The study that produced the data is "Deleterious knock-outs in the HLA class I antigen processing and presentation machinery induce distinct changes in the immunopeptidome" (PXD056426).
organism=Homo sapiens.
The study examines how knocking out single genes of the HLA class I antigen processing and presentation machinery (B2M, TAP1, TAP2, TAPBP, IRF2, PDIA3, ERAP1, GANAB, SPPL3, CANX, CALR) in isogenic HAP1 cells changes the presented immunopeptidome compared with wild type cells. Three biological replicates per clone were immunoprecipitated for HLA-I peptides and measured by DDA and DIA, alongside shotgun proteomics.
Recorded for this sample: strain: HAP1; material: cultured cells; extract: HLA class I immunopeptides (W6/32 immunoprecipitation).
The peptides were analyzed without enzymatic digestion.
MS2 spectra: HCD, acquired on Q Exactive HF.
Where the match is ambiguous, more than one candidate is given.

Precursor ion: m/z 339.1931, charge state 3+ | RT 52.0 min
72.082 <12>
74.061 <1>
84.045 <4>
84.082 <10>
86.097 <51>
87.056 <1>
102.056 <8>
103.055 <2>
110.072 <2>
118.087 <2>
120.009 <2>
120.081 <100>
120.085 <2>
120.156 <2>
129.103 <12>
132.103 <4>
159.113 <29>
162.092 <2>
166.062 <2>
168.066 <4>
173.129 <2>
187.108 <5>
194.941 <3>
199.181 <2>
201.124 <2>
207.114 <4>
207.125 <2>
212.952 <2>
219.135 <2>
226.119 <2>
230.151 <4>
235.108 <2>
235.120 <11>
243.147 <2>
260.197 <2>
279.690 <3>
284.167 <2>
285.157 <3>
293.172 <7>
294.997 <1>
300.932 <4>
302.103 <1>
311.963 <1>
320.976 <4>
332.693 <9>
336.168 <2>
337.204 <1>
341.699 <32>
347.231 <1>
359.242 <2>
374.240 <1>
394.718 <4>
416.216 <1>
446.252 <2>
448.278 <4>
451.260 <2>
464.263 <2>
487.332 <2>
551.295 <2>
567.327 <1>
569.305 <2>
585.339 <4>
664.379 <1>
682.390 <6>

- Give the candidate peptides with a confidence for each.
  1. FSVPHTKSL - confident

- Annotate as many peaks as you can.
  132.103 is y1+ | 219.135 is y2+ | 347.231 is y3+ | 448.278 is y4+ | 585.339 is y5+ | 293.172 is y5++ | 682.390 is y6+ | 341.699 is y6++ | 235.108 is b2+ | 201.124 is y2-H2O+ | 567.327 is y5-H2O+ | 284.167 is y5-H2O++ | 664.379 is y6-H2O+ | 332.693 is y6-H2O++ | 207.114 is a2+ | 159.113 is SV-CO internal | 187.108 is SV internal | 207.125 is PH-CO internal | 230.151 is TK internal | 235.120 is PH internal | 336.168 is PHT internal | 464.263 is PHTK internal | 551.295 is PHTKS internal | 72.082 is imm(V) | 74.061 is imm(T) | 84.082 is imm(K-NH3) | 86.097 is imm(L/I) | 110.072 is imm(H) | 120.081 is imm(F)